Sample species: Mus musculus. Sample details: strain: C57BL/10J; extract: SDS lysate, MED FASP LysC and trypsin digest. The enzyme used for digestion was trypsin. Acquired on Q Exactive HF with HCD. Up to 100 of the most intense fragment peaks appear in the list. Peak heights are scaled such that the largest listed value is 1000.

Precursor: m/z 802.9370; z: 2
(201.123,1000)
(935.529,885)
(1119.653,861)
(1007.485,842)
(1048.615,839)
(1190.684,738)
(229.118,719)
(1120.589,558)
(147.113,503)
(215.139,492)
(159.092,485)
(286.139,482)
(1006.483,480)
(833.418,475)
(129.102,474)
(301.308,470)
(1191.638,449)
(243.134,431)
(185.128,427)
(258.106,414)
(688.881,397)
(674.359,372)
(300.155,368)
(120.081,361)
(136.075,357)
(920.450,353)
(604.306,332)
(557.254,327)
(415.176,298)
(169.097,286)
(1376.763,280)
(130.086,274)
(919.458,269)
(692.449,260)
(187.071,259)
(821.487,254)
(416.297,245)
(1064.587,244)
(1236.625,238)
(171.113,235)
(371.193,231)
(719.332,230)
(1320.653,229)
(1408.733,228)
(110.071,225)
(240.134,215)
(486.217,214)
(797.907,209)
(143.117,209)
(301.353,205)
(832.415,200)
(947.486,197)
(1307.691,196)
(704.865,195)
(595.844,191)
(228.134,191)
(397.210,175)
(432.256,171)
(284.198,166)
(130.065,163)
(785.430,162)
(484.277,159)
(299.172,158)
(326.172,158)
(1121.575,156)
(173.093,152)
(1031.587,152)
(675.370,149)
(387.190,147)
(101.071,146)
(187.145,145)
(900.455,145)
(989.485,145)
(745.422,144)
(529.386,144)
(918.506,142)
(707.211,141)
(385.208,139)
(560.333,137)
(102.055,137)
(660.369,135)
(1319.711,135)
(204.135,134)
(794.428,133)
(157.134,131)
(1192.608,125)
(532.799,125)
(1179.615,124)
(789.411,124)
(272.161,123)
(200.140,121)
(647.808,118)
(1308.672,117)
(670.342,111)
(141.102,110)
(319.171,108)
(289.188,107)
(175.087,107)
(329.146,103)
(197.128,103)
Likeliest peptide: DLGEAALNEYLRIK (secure)
Mods: none; Elemental formula: C71H117N19O23; Calculated mass: 1603.8570 Da; Error: +1.5 ppm; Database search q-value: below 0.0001; Protein match: Cytosolic 10-formyltetrahydrofolate dehydrogenase (Aldh1l1, Q8R0Y6); Organism: Mus musculus
Explained peaks: 102.055 = immonium E, 129.102 = y1-18, 130.086 = y1-17, 136.075 = immonium Y, 147.113 = y1, 201.123 = a2, 229.118 = b2, 258.106 = GEA internal, 286.139 = b3, 299.172 = ALN internal, 300.155 = LGE internal, 329.146 = GEAA internal, 371.193 = LGEA internal, 385.208 = EAAL internal, 415.176 = b4, 416.297 = y3, 486.217 = b5, 529.386 = y4, 557.254 = b6, 560.333 = y9(2+), 595.844 = y10(2+), 660.369 = y11(2+), 670.342 = b7, 688.881 = y12(2+), 692.449 = y5, 745.422 = y13(2+), 794.428 = precursor-17(2+), 821.487 = y6, 918.506 = y7-17, 935.529 = y7, 1031.587 = y8-17, 1048.615 = y8, 1119.653 = y9, 1190.684 = y10, 1319.711 = y11, 1376.763 = y12